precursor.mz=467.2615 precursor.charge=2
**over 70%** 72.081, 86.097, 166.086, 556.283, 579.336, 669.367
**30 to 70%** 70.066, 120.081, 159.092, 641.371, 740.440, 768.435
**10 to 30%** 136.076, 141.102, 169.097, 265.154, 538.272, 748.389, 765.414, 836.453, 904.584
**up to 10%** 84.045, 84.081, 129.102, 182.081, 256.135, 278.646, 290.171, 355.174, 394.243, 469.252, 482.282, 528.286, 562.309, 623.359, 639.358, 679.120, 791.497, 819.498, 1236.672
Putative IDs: {"RPTNSIVF": 0.95}
PTMs: none | Intensity explained: 68% | Cleavages seen: 4 of 7 | Species: Homo sapiens
Fragment annotation:
mz,ion
166.086,y1
265.154,y2
469.252,b4
556.283,b5
278.646,b5^2
669.367,b6
768.435,b7
538.272,b5-H2O
528.286,a5
641.371,a6
740.440,a7
70.066,Imm-P
72.081,Imm-V
86.097,Imm-L/I
120.081,Imm-F

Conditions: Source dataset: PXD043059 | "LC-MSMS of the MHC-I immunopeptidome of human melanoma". Organism: Homo sapiens. Recorded for this sample: extract: MHC class I immunoprecipitated peptides. Enzyme: none (no digestion step). Mass spectrometer used: orbitrap.